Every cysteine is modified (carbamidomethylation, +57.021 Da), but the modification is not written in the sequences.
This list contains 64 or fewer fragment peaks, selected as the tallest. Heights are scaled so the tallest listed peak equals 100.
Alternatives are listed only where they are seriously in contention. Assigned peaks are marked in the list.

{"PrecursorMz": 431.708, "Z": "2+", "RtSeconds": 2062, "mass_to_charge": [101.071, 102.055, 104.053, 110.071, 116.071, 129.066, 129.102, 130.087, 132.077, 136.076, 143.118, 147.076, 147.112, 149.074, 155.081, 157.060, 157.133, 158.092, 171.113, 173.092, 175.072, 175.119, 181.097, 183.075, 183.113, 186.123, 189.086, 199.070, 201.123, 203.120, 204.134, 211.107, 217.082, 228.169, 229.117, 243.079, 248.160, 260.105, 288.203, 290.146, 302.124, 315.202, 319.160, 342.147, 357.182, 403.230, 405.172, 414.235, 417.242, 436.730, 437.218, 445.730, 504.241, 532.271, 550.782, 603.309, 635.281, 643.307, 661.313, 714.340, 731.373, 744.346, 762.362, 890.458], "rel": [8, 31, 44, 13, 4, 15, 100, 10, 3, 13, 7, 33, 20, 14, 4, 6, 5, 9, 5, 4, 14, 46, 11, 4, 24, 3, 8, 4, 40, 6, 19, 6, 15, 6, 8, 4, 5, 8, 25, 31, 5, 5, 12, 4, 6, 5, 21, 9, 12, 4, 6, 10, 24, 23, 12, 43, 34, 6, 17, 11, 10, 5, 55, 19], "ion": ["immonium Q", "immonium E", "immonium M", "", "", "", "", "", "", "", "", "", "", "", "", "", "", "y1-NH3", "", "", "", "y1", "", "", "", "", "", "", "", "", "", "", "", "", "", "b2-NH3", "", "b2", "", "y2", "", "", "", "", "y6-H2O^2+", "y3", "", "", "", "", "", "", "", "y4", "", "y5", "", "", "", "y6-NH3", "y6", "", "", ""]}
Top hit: MQAEIDR (confidence 99%)
PTMs: none
Molecular formula: C34H59N11O13S
Calculated monoisotopic mass: 861.4015 Da
Share of listed intensity explained: 28%
Protein match: unspecific monooxygenase (Cyp2j9, Q9CRQ9)
Protein positions: 364-370
Taxon: Mus musculus
Precursor neutral mass: 861.401 Da
Order not shown by the fragments: none

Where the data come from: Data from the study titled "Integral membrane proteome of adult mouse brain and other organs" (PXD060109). Sample origin: Mus musculus. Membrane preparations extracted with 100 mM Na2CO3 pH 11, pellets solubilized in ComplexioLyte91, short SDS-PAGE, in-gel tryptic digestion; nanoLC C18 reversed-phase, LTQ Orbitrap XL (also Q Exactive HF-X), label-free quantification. Conditions of this sample: genotype: wild type; material: forebrain; extract: integral membrane fraction (carbonate-extracted); time: adult. The peptides come from proteins digested with trypsin.